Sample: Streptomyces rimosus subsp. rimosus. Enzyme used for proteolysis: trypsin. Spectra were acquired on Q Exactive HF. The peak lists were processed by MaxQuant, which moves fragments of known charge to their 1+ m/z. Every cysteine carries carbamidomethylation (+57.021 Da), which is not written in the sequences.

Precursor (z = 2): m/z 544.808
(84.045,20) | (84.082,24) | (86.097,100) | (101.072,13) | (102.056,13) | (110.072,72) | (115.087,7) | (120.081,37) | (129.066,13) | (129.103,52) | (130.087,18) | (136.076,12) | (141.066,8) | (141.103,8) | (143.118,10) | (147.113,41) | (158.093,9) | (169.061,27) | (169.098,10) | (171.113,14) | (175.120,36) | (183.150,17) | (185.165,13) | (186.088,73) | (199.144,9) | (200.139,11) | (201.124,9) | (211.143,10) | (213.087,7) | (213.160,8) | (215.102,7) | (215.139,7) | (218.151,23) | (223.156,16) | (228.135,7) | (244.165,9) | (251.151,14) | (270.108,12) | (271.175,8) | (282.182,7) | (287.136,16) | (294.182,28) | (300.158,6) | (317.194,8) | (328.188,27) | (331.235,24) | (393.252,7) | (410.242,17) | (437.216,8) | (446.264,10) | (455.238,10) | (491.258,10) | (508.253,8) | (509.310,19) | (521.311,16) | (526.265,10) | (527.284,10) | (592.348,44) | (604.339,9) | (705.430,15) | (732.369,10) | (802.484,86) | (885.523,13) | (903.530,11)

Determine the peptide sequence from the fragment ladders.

Given a precursor m/z of 544.808 and a charge of 2+, the neutral mass equals 1087.601 Da.

y series, C-terminal residue first, counted from water plus a proton (19.018):
y1 147.113: +128.095 = K
y2 294.182: +147.069 = F
y3 393.252: +99.070 = V
y ion 521.311: +128.059 = a mass that would fit Q, or A + G
y ion 592.348: +71.037 = A
y ion 705.430: +113.082 = L/I
y ion 802.484: +97.054 = P
y ion 903.530: +101.046 = T
Going from the last y ion to the whole peptide (MH+): 185.08 = a mass that would fit A + N, or G + Q

b ions in order from the N-terminus, measured from a proton (1.007):
b2 186.088: +185.081 = a mass that would fit A + N, or G + Q
b3 287.136: +101.048 = T

What the steps support is {185.081}TPLA{128.059}VFK; they leave the rest open. I and L are not distinguished.

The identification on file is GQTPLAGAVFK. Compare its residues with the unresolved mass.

Gap 185.081 -> GQ (185.080)
Gap 128.059 -> GA (128.059)
Total: 1087.603 Da calculated, 1087.601 Da from the precursor.

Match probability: 99%
Matched peaks: Q-NH3 immonium at 84.045 | K-NH3 immonium at 84.082 | L/I immonium at 86.097 | Q immonium at 101.072 | F immonium at 120.081 | int. AG at 129.066 | y1-H2O at 129.103 | y1-NH3 at 130.087 | int. AV-CO at 143.118 | y1 at 147.113 | a2 at 158.093 | b2-NH3 at 169.061 | int. AV at 171.113 | int. PL-CO at 183.150 | b2 at 186.088 | int. PL at 211.143 | int. GAV at 228.135 | b3-NH3 at 270.108 | int. PLA at 282.182 | b3 at 287.136 | y2 at 294.182 | y3 at 393.252 | int. PLAGA at 410.242 | int. PLAGAV at 509.310 | y5 at 521.311 | y6 at 592.348 | y7 at 705.430 | y8 at 802.484 | y9-H2O at 885.523 | y9 at 903.530